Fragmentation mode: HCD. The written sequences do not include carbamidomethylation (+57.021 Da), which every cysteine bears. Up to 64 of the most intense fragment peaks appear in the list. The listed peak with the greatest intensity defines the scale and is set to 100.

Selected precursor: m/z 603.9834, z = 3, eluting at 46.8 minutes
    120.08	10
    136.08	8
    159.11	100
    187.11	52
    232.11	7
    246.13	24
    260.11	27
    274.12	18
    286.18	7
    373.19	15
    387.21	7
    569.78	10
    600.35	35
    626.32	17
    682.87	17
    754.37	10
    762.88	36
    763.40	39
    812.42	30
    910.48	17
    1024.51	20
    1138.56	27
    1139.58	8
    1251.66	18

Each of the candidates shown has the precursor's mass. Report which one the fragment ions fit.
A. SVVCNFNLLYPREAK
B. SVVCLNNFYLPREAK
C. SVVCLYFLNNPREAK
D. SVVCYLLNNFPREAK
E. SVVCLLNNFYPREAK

Answer: E
Per candidate, the matched b and y ions number 7 for A, 8 for B, 8 for C, 6 for D and 13 for E.

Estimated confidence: 0.99
Peak annotations: imm F (120.08), imm Y (136.08), a2 (159.11), b2 (187.11), int VC-CO (232.11), int CL-CO (246.13), int VC (260.11), int CL (274.12), b3 (286.18), int VCL (373.19), int CLL (387.21), y9++ (569.78), y5 (600.35), y10++ (626.32), y11++ (682.87), y12-NH3++ (754.37), y12++ (762.88), y6 (763.40), y13++ (812.42), y7 (910.48), y8 (1024.51), y9 (1138.56), y10 (1251.66)